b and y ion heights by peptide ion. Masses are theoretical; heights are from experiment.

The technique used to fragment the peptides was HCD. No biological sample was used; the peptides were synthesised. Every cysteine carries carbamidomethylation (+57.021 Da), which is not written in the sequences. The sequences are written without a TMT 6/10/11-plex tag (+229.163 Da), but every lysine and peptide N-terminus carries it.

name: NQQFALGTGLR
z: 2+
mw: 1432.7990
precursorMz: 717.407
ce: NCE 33
moz: [175.119, 288.203, 344.213, 345.224, 446.272, 472.272, 503.294, 600.330, 616.378, 687.415, 747.399, 818.436, 834.483, 931.520, 962.542, 988.541, 1089.589, 1090.600, 1146.610, 1259.695]
int: [100.0, 4.0, 78.0, 16.0, 9.0, 50.0, 32.0, 55.0, 17.0, 32.0, 46.0, 74.0, 36.0, 39.0, 29.0, 21.0, 15.0, 36.0, 21.0, 23.0]
annotation: ["y1+", "y2+", "b1+", "y3+", "y4+", "b2+", "y5+", "b3+", "y6+", "y7+", "b4+", "b5+", "y8+", "b6+", "y9+", "b7+", "b8+", "y10+", "b9+", "b10+"]

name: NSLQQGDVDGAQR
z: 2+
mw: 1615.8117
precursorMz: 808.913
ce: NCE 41
moz: [175.119, 303.178, 344.213, 374.215, 431.236, 544.329, 546.263, 645.331, 672.388, 760.358, 800.446, 817.380, 857.468, 945.438, 972.495, 1071.563, 1073.497, 1186.590, 1243.612, 1273.613]
int: [22.0, 3.0, 18.0, 2.0, 100.0, 17.0, 4.0, 21.0, 16.0, 1.0, 6.0, 5.0, 2.0, 3.0, 12.0, 1.0, 2.0, 5.0, 1.0, 3.0]
annotation: ["y1+", "y2+", "b1+", "y3+", "y4+", "b3+", "y5+", "y6+", "b4+", "y7+", "b5+", "y8+", "b6+", "y9+", "b7+", "b8+", "y10+", "b9+", "b10+", "y12+"]

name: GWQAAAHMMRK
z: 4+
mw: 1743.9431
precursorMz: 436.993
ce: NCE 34
moz: [266.692, 287.192, 311.177, 332.212, 334.856, 358.535, 376.276, 382.214, 397.733, 466.262, 473.271, 501.781, 537.299, 572.818, 601.330, 636.847, 672.367, 743.404, 794.458]
int: [1.0, 4.0, 14.0, 2.0, 7.0, 6.0, 14.0, 4.0, 20.0, 41.0, 31.0, 78.0, 100.0, 86.0, 35.0, 3.0, 13.0, 4.0, 2.0]
annotation: ["y2++", "b1+", "y5+++", "y3++", "y6+++", "y7+++", "y1+", "y8+++", "y4++", "y5++", "b2+", "y6++", "y7++", "y8++", "b3+", "y9++", "b4+", "b5+", "y4+"]

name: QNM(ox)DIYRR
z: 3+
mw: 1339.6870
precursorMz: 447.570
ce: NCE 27
moz: [175.119, 304.187, 358.229, 472.272, 494.283, 583.795, 734.334]
int: [10.7, 100.0, 3.6, 10.7, 7.1, 10.7, 17.9]
annotation: ["y1+", "y4++", "b1+", "b2+", "y3+", "b7++", "b4+"]

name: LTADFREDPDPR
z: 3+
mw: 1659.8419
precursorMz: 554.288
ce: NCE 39
moz: [175.119, 272.172, 343.254, 444.302, 467.271, 484.251, 515.339, 516.249, 531.793, 589.306, 630.366, 695.346, 777.434]
int: [26.0, 100.0, 6.0, 3.0, 2.0, 9.0, 3.0, 3.0, 1.0, 25.0, 34.0, 19.0, 2.0]
annotation: ["y1+", "y2+", "b1+", "b2+", "b6++", "y4+", "b3+", "y8++", "b7++", "b8++", "b4+", "b10++", "b5+"]

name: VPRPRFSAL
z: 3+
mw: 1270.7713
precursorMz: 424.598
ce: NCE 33
moz: [132.102, 203.139, 291.700, 329.239, 418.277, 472.277, 491.811, 535.327, 570.846, 593.341, 690.393]
int: [100.0, 24.5, 89.8, 89.8, 12.2, 49.0, 4.1, 12.2, 10.2, 4.1, 71.4]
annotation: ["y1+", "y2+", "b3++", "b1+", "b5++", "y8++", "b6++", "b7++", "b8++", "y5+", "y6+"]

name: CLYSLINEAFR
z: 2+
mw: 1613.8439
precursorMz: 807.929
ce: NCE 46
moz: [175.119, 322.187, 375.201, 390.201, 393.224, 503.285, 522.267, 636.310, 666.348, 749.394, 753.380, 862.478, 866.464, 949.510, 979.548, 1093.591, 1112.573, 1225.658]
int: [77.0, 11.0, 2.0, 100.0, 36.0, 52.0, 9.0, 7.0, 43.0, 6.0, 68.0, 4.0, 30.0, 7.0, 7.0, 4.0, 5.0, 3.0]
annotation: ["y1+", "y2+", "y6++", "b1+", "y3+", "b2+", "y4+", "y5+", "b3+", "y6+", "b4+", "y7+", "b5+", "y8+", "b6+", "b7+", "y9+", "y10+"]

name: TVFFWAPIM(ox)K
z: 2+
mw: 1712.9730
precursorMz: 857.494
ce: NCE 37
moz: [331.218, 376.276, 430.286, 523.311, 577.355, 724.423, 733.448, 804.485, 910.502, 981.540, 990.564, 1078.592, 1137.633, 1191.676, 1284.701]
int: [64.5, 38.7, 75.8, 9.7, 95.2, 100.0, 40.3, 17.7, 64.5, 88.7, 8.1, 3.2, 4.8, 8.1, 4.8]
annotation: ["b1+", "y1+", "b2+", "y2+", "b3+", "b4+", "y4+", "y5+", "b5+", "b6+", "y6+", "b7+", "y7+", "b8+", "y8+"]

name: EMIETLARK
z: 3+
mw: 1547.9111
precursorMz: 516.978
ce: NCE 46
moz: [359.213, 376.276, 409.276, 473.798, 490.253, 595.860, 603.337, 603.414, 732.380, 833.428, 946.588, 1017.549, 1059.672]
int: [87.0, 68.0, 14.0, 4.0, 100.0, 6.0, 55.0, 4.0, 61.0, 28.0, 12.0, 7.0, 5.0]
annotation: ["b1+", "y1+", "y5++", "y6++", "b2+", "y8++", "b3+", "y3+", "b4+", "b5+", "y6+", "b7+", "y7+"]

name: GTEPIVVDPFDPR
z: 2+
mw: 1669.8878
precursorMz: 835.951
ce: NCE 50
moz: [175.119, 272.172, 287.192, 388.239, 517.282, 614.335, 727.419, 826.487]
int: [77.0, 100.0, 12.0, 13.0, 19.0, 12.0, 7.0, 1.0]
annotation: ["y1+", "y2+", "b1+", "b2+", "b3+", "b4+", "b5+", "b6+"]

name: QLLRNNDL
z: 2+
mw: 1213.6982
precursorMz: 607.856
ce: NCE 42
moz: [132.102, 358.229, 370.753, 427.774, 471.313, 484.796, 542.309, 584.397, 631.316, 744.400, 857.484]
int: [8.0, 71.0, 27.0, 11.0, 100.0, 15.0, 65.0, 63.0, 6.0, 20.0, 12.0]
annotation: ["y1+", "b1+", "b4++", "b5++", "b2+", "b6++", "b7++", "b3+", "y5+", "y6+", "y7+"]